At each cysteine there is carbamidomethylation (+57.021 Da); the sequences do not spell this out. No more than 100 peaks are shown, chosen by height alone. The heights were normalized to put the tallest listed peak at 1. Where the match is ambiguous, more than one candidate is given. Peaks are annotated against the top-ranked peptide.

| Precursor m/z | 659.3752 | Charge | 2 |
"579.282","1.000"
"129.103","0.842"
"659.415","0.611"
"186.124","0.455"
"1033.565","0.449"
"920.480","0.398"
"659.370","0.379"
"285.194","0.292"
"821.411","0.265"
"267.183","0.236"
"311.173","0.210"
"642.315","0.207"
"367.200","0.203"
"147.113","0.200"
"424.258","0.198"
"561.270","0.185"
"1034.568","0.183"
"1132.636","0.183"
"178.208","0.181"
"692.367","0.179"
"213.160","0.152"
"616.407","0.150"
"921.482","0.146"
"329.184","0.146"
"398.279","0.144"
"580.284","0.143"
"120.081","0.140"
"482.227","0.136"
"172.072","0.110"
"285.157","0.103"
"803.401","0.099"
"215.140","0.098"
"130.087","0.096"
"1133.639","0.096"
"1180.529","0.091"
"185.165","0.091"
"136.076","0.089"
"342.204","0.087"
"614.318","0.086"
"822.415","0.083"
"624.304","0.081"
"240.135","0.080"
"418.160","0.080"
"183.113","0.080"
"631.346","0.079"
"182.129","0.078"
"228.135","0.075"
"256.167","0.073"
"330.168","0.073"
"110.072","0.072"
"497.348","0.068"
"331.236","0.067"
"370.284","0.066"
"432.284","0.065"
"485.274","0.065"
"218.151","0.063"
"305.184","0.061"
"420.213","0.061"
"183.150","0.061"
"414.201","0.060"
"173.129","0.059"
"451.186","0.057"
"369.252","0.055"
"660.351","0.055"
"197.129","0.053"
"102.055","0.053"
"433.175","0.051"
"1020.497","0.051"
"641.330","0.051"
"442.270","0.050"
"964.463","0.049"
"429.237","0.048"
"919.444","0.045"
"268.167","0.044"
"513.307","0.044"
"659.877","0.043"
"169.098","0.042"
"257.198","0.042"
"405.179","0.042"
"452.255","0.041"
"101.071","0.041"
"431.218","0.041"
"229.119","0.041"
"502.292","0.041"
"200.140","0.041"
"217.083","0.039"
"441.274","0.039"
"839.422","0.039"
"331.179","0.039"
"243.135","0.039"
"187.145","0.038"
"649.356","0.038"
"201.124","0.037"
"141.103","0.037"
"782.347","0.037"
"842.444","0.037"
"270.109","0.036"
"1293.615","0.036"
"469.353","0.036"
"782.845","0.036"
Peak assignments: 579.282 y5, 129.103 y1-H2O, 186.124 b2, 1033.565 y9, 920.480 y8, 659.370 prec^2, 285.194 b3, 821.411 y7, 267.183 b3-H2O, 367.200 y3, 147.113 y1, 1034.568 y9+i, 1132.636 y10, 692.367 y6, 213.160 internal VL, 921.482 y8+i, 398.279 b4, 580.284 y5+i, 482.227 y4, 803.401 y7-H2O, 215.140 internal EL-CO, 130.087 y1-NH3, 1133.639 y10+i, 185.165 internal VL-CO, 136.076 imm. Y, 342.204 internal LVE, 822.415 y7+i, 497.348 b5, 370.284 a4, 305.184 b6-NH3^2, 102.055 imm. E, 433.175 internal PN[Deamidated]GY, 268.167 b3-NH3, 659.877 prec^2+i, 169.098 b2-NH3, 257.198 a3, 229.119 internal VE, 441.274 internal VLVE, 243.135 internal EL, 201.124 internal VE-CO, 270.109 internal PN[Deamidated]G, 469.353 a5
Potential peptides: {"GKVLVELPN[Deamidated]GYK": 0.99}
PTMs: deamidation on N9
Share of listed intensity explained: 60%
Bonds covered: 9 of 11
Observed mass: 1316.736 Da

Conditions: The material is from Borreliella burgdorferi. Recorded for this sample: run type: fraction series; strain: B31-5A4; extract: total proteome, high pH reversed-phase fractionation; fraction: fraction 13.